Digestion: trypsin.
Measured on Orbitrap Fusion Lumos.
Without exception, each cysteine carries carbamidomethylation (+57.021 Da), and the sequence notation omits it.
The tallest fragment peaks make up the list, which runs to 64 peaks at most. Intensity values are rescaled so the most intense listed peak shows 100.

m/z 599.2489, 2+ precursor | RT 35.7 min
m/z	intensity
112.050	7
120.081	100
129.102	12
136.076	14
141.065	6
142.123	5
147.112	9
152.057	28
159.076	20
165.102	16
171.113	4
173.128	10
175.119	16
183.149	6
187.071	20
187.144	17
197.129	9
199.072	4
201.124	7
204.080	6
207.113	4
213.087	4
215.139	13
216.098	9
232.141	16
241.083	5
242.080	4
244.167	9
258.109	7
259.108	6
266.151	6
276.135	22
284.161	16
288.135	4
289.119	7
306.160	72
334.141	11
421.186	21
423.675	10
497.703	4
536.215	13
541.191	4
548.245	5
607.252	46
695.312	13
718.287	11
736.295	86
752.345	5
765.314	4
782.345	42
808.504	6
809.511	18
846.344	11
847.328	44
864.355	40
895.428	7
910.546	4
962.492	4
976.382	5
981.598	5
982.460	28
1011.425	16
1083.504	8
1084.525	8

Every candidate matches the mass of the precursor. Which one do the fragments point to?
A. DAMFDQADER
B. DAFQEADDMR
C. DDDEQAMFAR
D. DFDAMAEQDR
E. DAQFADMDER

B, sequence DAFQEADDMR. Matched b and y ions stand at 3 for A, 10 for B, 1 for C, 1 for D and 4 for E.

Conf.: 99%
Explained peaks:
120.08 → F immonium
736.30 → y(6)
306.16 → y(2)
607.25 → y(5)
847.33 → y(7)-NH3
864.36 → y(7)
276.14 → FQ internal
421.19 → y(3)
159.08 → a(2)
187.07 → b(2)
175.12 → y(1)
1011.43 → y(8)
536.22 → y(4)
334.14 → b(3)
846.34 → y(7)-H2O
718.29 → y(6)-H2O
423.68 → y(7)-H2O²⁺
258.11 → QE internal
497.70 → y(8)-NH3²⁺